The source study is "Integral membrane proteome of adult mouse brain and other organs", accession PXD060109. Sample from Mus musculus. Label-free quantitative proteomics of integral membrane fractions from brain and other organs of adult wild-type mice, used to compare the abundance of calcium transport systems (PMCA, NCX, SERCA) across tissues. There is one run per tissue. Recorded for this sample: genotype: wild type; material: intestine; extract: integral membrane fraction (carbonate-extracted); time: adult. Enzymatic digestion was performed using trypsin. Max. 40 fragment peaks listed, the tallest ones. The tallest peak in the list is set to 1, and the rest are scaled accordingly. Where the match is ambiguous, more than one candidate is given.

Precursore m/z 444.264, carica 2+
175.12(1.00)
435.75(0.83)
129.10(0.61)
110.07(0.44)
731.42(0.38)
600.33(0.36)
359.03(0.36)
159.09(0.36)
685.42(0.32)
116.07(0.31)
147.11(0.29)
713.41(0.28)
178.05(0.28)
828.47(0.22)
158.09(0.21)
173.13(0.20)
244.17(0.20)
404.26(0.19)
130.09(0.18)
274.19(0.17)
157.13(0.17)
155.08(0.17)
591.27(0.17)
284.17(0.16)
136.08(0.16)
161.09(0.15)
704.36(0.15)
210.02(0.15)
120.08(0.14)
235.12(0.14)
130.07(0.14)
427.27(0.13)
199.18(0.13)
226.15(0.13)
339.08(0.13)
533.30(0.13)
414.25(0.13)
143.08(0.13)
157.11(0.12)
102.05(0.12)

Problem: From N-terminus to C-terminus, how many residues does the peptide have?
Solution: The peptide has 7 residues.

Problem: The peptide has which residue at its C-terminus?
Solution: R = arginine.

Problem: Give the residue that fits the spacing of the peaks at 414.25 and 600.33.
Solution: gap=186.08; residue=tryptophan (W); residue mass=186.08

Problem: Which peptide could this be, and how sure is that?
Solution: {"RGVTWLR": "95%"}

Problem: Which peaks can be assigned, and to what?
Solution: 175.12 y1; 435.75 precursor-NH3++; 731.42 y6; 600.33 b5; 159.09 imm(W); 685.42 a6; 713.41 b6; 158.09 y1-NH3; 414.25 b4; 157.11 y1-H2O

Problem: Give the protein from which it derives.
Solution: Nectin-2 (Nectin2, P32507), residues 142 to 148.

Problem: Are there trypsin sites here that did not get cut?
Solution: No cut occurred after R1, so the count is 1.

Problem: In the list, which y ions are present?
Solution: y1 and y6.